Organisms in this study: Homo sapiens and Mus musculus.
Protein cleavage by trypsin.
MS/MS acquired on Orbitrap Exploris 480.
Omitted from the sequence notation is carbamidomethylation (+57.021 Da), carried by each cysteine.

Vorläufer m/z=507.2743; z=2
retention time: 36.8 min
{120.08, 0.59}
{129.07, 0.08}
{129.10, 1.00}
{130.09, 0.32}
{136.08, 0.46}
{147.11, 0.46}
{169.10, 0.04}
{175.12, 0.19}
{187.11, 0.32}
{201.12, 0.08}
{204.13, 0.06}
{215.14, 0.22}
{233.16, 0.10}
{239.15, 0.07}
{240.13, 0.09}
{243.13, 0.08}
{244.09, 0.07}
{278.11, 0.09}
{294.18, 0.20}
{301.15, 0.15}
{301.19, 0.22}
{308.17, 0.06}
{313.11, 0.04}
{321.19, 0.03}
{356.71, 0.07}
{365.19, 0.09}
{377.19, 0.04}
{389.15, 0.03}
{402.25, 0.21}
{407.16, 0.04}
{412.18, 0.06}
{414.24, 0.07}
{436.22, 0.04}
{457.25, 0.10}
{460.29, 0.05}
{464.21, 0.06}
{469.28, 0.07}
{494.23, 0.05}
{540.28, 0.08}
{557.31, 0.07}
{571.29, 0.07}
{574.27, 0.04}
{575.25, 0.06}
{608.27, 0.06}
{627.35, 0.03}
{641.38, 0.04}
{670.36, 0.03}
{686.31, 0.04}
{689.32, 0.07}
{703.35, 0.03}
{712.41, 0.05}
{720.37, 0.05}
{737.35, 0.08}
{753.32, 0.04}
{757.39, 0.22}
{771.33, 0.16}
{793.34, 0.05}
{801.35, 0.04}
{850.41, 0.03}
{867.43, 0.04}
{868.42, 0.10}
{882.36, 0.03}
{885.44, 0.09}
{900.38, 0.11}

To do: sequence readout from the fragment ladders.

For precursor m/z 507.2743 and charge 2+: neutral mass 1012.534 Da.

Series: y; read from: C-terminus; start: water plus a proton (19.018):
y1 147.11: +128.09 = K
y2 294.18: +147.07 = F
y3 457.25: +163.07 = Y
y4 571.29: +114.04 = N
y5 670.36: +99.07 = V
y6 757.39: +87.03 = S
y7 885.44: +128.05 = Q
Delta mass, final y ion to intact peptide (MH+): 128.10 = K

Stepping through the b ions from the N-terminus, beginning from a proton (1.007):
b 557.31: +556.30 = a stretch of undetermined residues
b 720.37: +163.06 = Y
b 867.43: +147.06 = F
From the last b ion to the whole peptide (MH+ - H2O): 128.10 = K

Answer: the peptide is KQSVNYFK, with calculated mass 1012.534 Da.

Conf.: 0.99
Peak assignments: F immonium (120.08) | y1-H2O (129.10) | y1-NH3 (130.09) | Y immonium (136.08) | y1 (147.11) | internal-SV-H2O (169.10) | internal-SV (187.11) | b2-H2O (239.15) | b2-NH3 (240.13) | internal-NY (278.11) | y2 (294.18) | internal-SVN (301.15) | internal-VNY (377.19) | y3 (457.25) | internal-SVNY (464.21) | b5-NH3 (540.28) | b5 (557.31) | y4 (571.29) | y5 (670.36) | b6-NH3 (703.35) | b6 (720.37) | y6 (757.39) | b7-NH3 (850.41) | b7 (867.43) | y7-NH3 (868.42) | y7 (885.44)